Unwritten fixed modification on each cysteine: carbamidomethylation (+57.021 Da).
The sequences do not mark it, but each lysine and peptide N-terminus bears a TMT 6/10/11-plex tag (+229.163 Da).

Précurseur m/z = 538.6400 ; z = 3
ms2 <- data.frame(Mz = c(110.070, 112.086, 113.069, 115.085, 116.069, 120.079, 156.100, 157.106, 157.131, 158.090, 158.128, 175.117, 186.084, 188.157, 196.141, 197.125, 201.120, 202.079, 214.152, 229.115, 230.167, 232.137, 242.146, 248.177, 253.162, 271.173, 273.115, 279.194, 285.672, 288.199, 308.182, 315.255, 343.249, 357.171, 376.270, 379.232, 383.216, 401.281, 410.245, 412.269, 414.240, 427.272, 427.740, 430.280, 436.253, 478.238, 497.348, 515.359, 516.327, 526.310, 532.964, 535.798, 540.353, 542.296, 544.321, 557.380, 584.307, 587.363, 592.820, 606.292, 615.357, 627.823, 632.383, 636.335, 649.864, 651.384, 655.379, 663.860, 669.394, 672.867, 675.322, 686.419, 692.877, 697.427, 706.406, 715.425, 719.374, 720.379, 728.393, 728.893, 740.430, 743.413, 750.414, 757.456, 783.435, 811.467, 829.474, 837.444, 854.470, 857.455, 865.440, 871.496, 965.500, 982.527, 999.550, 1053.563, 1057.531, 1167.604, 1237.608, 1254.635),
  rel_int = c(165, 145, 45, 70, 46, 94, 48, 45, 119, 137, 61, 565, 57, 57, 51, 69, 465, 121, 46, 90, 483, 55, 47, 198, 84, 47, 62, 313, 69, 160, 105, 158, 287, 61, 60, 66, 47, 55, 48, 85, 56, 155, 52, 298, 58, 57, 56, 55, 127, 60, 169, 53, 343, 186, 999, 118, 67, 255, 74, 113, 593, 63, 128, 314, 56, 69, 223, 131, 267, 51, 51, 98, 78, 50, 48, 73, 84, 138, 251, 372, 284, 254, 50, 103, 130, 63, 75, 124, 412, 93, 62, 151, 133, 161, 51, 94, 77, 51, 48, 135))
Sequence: ISNAQNAELRLR
Estimated confidence: secure, 99%
Modified residues: only the fixed ones; Formula: C65[13C]4H121N22[15N]O21; Calculated monoisotopic mass: 1612.9212 Da; Mass error: -14.2 ppm; Bond coverage: 10 of 11; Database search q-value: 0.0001; Protein match: Aminopeptidase B (Rnpep, Q8VCT3); Protein's organism: Mus musculus; Observed mass: 1612.898 Da; Order taken from the database: L9-R10
Assigned peaks: 175.117 [y1 +R]; 288.199 [y2 +L]; 557.380 [y4 +LR]; 279.194 [y4^2]; 686.419 [y5 +E]; 757.456 [y6 +A]; 379.232 [y6^2]; 871.496 [y7 +N]; 436.253 [y7^2]; 999.550 [y8 +Q]; 535.798 [y9^2 +A]; 592.820 [y10^2 +N]; 636.335 [y11^2 +S]; 343.249 [b1 +I]; 430.280 [b2 +S]; 544.321 [b3 +N]; 615.357 [b4 +A]; 743.413 [b5 +Q]; 857.455 [b6 +N]; 1057.531 [b8 +AE]; 663.860 [b10^2 +LR]; 157.106 [y1-H2O]; 158.090 [y1-NH3]; 271.173 [y2-NH3]; 427.272 [y3-NH3]; 540.353 [y4-NH3]; 669.394 [y5-NH3]; 740.430 [y6-NH3]; 854.470 [y7-NH3]; 427.740 [y7-NH3^2]; 982.527 [y8-NH3]; 1053.563 [y9-NH3]; 1167.604 [y10-NH3]; 584.307 [y10-NH3^2]; 1254.635 [y11-NH3]; 627.823 [y11-NH3^2]; 412.269 [b2-H2O]; 526.310 [b3-H2O]; 315.255 [a1]; 516.327 [a3]; 587.363 [a4]; 532.964 [parent-NH3^3]; 186.084 [int NA]; 202.079 [int SN]; 273.115 [int SNA]; 112.086 [immonium R-NH3]; 230.167 [cleaved tag]

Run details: This one is from Mus musculus. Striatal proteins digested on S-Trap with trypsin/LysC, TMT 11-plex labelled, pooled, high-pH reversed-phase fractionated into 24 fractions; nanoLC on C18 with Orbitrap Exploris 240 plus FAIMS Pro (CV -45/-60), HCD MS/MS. Recorded for this sample: run type: fraction series; material: striatum; mixed conditions: vehicle + L-dopa and sitagliptin + L-dopa; fraction: fraction 01. Cleavage enzyme: trypsin. The measurements used Orbitrap Exploris 240 as the mass spectrometer and HCD for fragmentation.